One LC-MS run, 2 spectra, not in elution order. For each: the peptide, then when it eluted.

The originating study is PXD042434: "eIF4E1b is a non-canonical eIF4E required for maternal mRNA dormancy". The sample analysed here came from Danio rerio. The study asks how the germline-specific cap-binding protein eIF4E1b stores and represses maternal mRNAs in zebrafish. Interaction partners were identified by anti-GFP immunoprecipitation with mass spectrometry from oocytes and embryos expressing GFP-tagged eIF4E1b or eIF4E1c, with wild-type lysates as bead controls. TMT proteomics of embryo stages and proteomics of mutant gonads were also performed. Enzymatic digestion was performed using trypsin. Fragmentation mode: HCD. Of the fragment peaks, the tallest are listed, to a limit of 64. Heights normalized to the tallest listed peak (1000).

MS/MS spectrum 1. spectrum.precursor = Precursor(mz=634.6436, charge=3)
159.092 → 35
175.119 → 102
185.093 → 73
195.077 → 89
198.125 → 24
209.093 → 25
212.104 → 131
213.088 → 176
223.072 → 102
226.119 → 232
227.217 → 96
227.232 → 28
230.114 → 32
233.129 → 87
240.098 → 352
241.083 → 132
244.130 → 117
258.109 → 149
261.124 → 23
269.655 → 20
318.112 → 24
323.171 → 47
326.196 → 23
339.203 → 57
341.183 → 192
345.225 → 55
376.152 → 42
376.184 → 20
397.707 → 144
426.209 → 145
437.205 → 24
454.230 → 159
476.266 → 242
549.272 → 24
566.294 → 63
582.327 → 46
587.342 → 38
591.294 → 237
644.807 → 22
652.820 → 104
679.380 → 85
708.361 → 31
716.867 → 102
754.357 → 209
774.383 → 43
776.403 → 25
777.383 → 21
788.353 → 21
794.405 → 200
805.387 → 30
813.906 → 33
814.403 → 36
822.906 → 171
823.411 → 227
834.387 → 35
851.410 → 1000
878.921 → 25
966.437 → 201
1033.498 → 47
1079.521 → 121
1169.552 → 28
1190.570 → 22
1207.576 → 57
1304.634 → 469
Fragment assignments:
175.119  y1
345.225  y3
476.266  y4
591.294  y5
754.357  y6
851.410  y7
426.209  y7++
966.437  y8
1079.521  y9
1207.576  y10
1304.634  y11
652.820  y11++
716.867  y12++
774.383  y13++
822.906  y14++
258.109  b2
834.387  y7-NH3
708.361  y12-NH3++
813.906  y14-H2O++
240.098  b2-H2O
241.083  b2-NH3
805.387  b7-H2O
1033.498  b9-H2O
230.114  a2
185.093  int(PD-CO)
198.125  int(QP-CO)
213.088  int(PD)
226.119  int(QP)
233.129  int(PY-CO)
244.130  int(DK)
261.124  int(PY)
318.112  int(DMA)
339.203  int(PQL)
341.183  int(PDK)
376.152  int(DPY)
454.230  int(PQLD)
566.294  int(PDKPQ)
679.380  int(PDKPQL)
814.403  y14-H2O++ M+1
823.411  y14++ M+1
Proposed peptide: EQPDKPQLDPYDMAVR (firm)
Elution time: 65.1 minutes

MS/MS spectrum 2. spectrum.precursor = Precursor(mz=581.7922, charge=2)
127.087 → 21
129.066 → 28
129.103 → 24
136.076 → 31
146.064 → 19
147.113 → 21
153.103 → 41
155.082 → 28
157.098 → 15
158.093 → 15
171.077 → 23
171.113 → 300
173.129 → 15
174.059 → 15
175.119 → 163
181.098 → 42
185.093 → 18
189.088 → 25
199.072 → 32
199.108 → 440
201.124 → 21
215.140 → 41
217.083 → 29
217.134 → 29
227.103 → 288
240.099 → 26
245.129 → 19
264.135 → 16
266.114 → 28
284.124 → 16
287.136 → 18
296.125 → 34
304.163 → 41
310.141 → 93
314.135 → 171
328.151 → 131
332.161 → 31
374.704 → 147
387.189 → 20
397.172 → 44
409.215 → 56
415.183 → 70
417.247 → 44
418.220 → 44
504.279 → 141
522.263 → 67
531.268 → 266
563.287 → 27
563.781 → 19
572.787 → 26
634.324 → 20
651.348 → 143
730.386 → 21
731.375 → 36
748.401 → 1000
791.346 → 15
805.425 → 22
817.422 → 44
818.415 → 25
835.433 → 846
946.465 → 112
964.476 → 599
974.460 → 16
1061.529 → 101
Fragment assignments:
175.119  y1
304.163  y2
417.247  y3
504.279  y4
651.348  y5
748.401  y6
374.704  y6++
835.433  y7
418.220  y7++
964.476  y8
1061.529  y9
531.268  y9++
199.108  b2
328.151  b3
415.183  b4
158.093  y1-NH3
287.136  y2-NH3
634.324  y5-NH3
730.386  y6-H2O
731.375  y6-NH3
817.422  y7-H2O
409.215  y7-H2O++
946.465  y8-H2O
522.263  y9-H2O++
181.098  b2-H2O
310.141  b3-H2O
397.172  b4-H2O
171.113  a2
387.189  a4
572.787  precursor-H2O++
157.098  int(SP-CO)
173.129  int(SI-CO)
185.093  int(SP)
189.088  int(ES-CO)
199.072  int(ES-H2O)
201.124  int(SI)
217.083  int(ES)
217.134  int(PF-CO)
227.103  int(PE)
245.129  int(PF)
296.125  int(PES-H2O)
314.135  int(PES)
332.161  int(SPF)
Proposed peptide: TPESPFSIER (firm)
Elution time: 61.1 minutes